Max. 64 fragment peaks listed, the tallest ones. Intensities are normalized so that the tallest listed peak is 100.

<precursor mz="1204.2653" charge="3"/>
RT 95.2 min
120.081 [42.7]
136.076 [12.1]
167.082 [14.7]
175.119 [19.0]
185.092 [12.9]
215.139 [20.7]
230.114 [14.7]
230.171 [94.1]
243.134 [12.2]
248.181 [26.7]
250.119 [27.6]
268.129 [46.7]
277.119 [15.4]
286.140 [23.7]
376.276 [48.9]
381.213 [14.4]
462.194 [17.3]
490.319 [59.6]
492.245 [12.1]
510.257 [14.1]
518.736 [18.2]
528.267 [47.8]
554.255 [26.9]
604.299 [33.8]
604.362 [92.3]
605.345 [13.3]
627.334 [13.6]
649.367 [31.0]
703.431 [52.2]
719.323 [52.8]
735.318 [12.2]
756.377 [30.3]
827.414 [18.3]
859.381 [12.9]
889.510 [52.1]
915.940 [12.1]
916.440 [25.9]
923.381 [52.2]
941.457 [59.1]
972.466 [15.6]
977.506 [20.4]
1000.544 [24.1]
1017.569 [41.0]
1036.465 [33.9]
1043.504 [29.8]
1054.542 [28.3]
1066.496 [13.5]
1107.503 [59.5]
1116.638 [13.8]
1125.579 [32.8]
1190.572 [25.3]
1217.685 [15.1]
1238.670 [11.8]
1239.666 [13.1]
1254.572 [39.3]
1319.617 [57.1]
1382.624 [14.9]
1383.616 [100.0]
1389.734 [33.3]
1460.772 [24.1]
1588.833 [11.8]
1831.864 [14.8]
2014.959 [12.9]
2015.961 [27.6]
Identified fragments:
376.276 → y1
490.319 → y2
604.362 → y3
703.431 → y4
889.510 → y5
1017.569 → y6
1116.638 → y7
1217.685 → y8
1389.734 → y10
1460.772 → y11
1588.833 → y12
604.299 → b4
1382.624 → b11
1000.544 → y6-17
268.129 → internal PST-18
286.140 → internal PST
528.267 → internal PSTIE
120.081 → F immonium
230.171 → intact tag
Leading candidate: [TMT6plex]-MGADNGM[Oxidation]LAFEPSTIEIQAGDTVQWVNNK[TMT6plex]
ID confidence: good, 90%
Calculated mass: 3609.7849 Da
Precursor mass error: -3.0 ppm
Share of listed intensity explained: 40%
Organism: Synechococcus elongatus
Residues whose order the peaks leave open: M1-D4, N5-E11, P12-I17, G20-D21

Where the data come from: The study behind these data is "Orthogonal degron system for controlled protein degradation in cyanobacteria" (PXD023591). Sample from Synechococcus elongatus PCC 7942 = FACHB-805. Proteins were proteolysed with trypsin.